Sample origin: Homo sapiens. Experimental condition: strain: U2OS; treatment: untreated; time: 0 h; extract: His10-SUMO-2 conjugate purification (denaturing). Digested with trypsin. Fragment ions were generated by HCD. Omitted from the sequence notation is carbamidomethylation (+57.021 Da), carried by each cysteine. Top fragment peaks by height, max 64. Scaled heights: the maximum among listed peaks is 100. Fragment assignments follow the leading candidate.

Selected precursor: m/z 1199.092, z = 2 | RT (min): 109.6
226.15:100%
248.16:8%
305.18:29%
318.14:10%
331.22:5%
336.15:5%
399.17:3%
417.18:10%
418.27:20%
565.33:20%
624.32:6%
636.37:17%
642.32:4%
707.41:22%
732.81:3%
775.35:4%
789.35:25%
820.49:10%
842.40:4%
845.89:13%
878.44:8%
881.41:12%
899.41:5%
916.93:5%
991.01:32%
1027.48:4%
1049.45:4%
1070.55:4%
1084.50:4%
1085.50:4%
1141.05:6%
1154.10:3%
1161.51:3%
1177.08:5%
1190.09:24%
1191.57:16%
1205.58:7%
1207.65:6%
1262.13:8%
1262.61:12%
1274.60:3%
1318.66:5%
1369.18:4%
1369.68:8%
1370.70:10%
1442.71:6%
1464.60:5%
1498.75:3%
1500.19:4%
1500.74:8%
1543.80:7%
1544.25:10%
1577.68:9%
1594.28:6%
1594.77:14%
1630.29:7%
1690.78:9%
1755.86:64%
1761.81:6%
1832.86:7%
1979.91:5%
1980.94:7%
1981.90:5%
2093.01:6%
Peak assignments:
248.16  y2 +TK
305.18  y3 +G
418.27  y4 +I
565.33  y5 +F
636.37  y6 +A
707.41  y7 +A
820.49  y8 +I
1207.65  y11 +CNI
1755.86  y15
878.44  y15++
991.01  y17++ +PK
417.18  b4
642.32  b6 +PK
899.41  b8 +PC
1027.48  b9 +Q
1464.60  b12 +YCN
732.81  b12++
1577.68  b13 +I
789.35  b13++
1690.78  b14 +I
845.89  b14++
1761.81  b15 +A
881.41  b15++
1832.86  b16 +A
916.93  b16++
1979.91  b17 +F
2093.01  b18 +I
399.17  b4-H2O
624.32  b6-H2O
1190.09  precursor-H2O++
226.15  PK internal
First choice: [Gln->pyro-Glu]-QFGTPKPCQYCNIIAAFIGTK (almost certain)
PTMs: cyclisation to pyroglutamate on the N-terminus | Molecular formula: C109H165N27O30S2 | Theoretical neutral mass: 2396.1657 Da | Share of listed intensity explained: 71% | Order not shown by the fragments: Q1-T4, P5-K6, P7-C8, C11-N12, T20-K21